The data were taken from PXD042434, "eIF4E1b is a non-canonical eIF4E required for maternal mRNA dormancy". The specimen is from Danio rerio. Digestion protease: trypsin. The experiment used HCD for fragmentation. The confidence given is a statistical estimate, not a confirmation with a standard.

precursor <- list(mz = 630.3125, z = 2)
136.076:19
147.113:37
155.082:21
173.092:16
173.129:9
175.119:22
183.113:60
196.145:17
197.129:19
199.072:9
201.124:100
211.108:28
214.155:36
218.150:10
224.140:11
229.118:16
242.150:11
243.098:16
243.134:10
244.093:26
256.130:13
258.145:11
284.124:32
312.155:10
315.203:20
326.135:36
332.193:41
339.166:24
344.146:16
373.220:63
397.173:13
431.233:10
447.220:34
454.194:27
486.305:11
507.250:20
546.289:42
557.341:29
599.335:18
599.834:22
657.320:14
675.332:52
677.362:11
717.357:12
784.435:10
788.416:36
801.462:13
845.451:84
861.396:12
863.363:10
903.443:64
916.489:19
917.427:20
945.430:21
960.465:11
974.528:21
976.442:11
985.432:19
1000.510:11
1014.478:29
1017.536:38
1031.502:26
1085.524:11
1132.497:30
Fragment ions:
147.113  y1
201.124  a2
211.108  b2-H2O
229.118  b2
258.145  y2-NH3
326.135  int. EVD-H2O
332.193  y3
339.166  b3-H2O
344.146  int. EVD
447.220  y4
454.194  b4-H2O
507.250  y9-H2O++
546.289  y5
657.320  y6-H2O
675.332  y6
788.416  y7
903.443  y8
1014.478  y9-NH3
1031.502  y9
Potential peptides:
1. EVQDLEVDGQK: 0.99
Modified residues: none | Molecular formula: C52H86N14O22 | Theoretical neutral mass: 1258.6041 Da | Mass error: +5.0 ppm | Intensity explained: 41% | Bond coverage: 8 of 10 | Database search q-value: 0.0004 | Source protein: tRNA (cytosine(34)-C(5))-methyltransferase (nsun2, A5PMI3)